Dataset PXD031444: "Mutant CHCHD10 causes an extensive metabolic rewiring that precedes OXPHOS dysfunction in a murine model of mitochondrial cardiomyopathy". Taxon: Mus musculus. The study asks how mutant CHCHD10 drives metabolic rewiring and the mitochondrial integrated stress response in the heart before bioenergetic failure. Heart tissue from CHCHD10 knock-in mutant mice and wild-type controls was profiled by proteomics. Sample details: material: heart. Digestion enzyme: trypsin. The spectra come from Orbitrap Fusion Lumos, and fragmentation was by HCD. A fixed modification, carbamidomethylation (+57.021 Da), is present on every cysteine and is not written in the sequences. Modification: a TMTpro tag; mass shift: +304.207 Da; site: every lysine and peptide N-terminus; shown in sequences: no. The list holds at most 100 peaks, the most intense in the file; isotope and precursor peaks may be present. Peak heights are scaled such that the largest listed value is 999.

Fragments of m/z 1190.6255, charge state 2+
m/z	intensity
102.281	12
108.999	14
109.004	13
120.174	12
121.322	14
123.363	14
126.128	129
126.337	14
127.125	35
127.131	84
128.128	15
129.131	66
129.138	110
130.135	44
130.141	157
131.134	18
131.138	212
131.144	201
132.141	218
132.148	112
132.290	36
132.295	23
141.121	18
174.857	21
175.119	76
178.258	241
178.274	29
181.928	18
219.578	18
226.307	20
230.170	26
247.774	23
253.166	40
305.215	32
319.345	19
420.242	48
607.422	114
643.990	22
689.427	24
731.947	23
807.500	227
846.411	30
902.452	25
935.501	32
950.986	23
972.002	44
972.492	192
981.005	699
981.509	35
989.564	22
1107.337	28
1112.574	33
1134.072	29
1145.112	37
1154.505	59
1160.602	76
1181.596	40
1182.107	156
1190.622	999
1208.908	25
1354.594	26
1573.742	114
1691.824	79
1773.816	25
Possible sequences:
1. DIRPYCYWDAEKR 0.90
Calculated monoisotopic mass: 2379.2291 Da | Mass error: +3.1 ppm | Intensity explained: 79% | Bond coverage: 5 of 12 | Protein match: Aspartate aminotransferase, cytoplasmic (Got1, P05201) | Protein positions: 155-167 | Protein's organism: Mus musculus
What each peak is: reporter ion 126.128; reporter ion 127.125; reporter ion 127.131; reporter ion 128.128; reporter ion 129.131; reporter ion 129.138; reporter ion 130.135; reporter ion 130.141; reporter ion 131.134; reporter ion 131.138; reporter ion 131.144; reporter ion 132.141; reporter ion 132.148; y1 175.119; whole tag 305.215; b1 420.242; y2 607.422; b3 689.427; y4 807.500; y10++ 846.411; y12-H2O++ 972.002; y12-NH3++ 972.492; y12++ 981.005; y12++ isotope 981.509; prec-NH3++ 1182.107; prec++ 1190.622; b9 1573.742; y10 1691.824; b11 1773.816